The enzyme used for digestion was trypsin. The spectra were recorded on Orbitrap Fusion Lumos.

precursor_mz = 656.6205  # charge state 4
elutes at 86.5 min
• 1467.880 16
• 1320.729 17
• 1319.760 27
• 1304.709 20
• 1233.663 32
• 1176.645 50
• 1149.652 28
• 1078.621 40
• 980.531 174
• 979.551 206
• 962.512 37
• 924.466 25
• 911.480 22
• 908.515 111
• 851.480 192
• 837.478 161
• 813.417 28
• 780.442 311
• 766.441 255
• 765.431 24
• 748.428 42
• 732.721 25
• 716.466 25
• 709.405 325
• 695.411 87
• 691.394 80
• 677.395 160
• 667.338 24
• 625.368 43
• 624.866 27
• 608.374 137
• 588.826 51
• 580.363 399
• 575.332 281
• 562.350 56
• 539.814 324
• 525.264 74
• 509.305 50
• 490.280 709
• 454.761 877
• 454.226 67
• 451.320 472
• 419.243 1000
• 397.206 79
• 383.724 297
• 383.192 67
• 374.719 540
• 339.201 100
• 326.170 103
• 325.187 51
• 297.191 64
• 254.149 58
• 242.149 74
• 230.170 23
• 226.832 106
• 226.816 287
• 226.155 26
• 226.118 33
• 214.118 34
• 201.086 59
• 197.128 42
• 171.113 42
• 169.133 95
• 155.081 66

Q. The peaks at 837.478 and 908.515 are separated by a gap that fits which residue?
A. Delta = 71.037; match: alanine (A) (residue mass 71.037).

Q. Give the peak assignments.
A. 451.32 = y1 +K[TMTpro], 580.36 = y2 +E, 709.41 = y3 +E, 780.44 = y4 +A, 851.48 = y5 +A, 980.53 = y6 +E, 1176.65 = y8 +PV, 588.83 = y8^2+, 1233.66 = y9 +G, 1304.71 = y10 +A, 509.31 = b2 +[TMTpro]-FG, 608.37 = b3 +V, 695.41 = b4 +S, 766.44 = b5 +A, 837.48 = b6 +A, 908.52 = b7 +A, 979.55 = b8 +A, 1078.62 = b9 +V, 1149.65 = b10 +A, 1319.76 = b12 +VA, 562.35 = y2-18, 691.39 = y3-18, 962.51 = y6-18, 677.40 = b4-18, 748.43 = b5-18, 214.12 = internal AAA, 226.12 = internal AGP, 242.15 = internal AAV, 254.15 = internal GPV, 325.19 = internal AGPV, 326.17 = internal PVE, 383.19 = internal GPVE, 397.21 = internal PVEA

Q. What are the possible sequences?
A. [TMTpro]-FGVSAAAAVAVAAGPVEAAEEK[TMTpro] (99%)

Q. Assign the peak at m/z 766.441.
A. Identity of m/z 766.441: b5 - the first 5 residues (FGVSA), charge 1+.